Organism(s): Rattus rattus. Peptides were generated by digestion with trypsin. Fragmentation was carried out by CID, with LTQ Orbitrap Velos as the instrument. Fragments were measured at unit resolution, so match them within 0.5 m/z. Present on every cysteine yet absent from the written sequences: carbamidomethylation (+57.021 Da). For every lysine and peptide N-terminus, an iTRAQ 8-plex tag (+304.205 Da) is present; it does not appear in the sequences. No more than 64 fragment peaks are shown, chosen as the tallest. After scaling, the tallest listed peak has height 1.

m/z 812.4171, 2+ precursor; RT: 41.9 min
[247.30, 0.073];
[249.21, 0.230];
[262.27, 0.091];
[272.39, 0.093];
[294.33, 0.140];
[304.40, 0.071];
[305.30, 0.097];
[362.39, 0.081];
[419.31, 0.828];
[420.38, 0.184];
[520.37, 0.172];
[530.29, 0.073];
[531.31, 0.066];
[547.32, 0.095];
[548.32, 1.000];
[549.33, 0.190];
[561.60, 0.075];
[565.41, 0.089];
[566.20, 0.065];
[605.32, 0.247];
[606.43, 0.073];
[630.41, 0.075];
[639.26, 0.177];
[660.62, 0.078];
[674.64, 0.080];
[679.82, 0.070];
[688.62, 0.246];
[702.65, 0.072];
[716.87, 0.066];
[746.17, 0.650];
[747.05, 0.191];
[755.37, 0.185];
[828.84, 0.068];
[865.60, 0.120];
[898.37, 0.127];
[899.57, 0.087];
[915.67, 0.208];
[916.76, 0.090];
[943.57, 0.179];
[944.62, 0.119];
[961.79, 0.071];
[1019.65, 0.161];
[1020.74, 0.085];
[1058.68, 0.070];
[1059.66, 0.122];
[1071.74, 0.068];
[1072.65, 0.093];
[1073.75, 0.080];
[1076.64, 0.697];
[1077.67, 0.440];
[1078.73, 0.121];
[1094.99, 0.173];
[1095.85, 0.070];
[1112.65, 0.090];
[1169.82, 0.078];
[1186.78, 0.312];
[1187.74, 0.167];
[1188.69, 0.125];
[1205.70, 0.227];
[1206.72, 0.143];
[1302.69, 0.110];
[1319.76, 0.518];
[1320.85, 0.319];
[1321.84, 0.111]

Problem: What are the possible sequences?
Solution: NEGPGRLTFVDD
Posterior probability: 99%

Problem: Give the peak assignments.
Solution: b2 = 548.32; b1 = 419.31; y10 = 1076.64; b11++ = 746.17; y10 13C = 1077.67; b3 = 605.32; b10++ = 688.62; y2 = 249.21; y11 = 1205.70; b6 = 915.67; b2 13C = 549.33; b1 13C = 420.38; a2 = 520.37; y9 = 1019.65; y11 13C = 1206.72; y10-NH3 = 1059.66; y7 = 865.60; b8-NH3 = 1112.65; b6 13C = 916.76; b8++ = 565.41; y9 13C = 1020.74; b2-H2O = 530.29; b3 13C = 606.43; b4 = 702.65; y10-H2O = 1058.68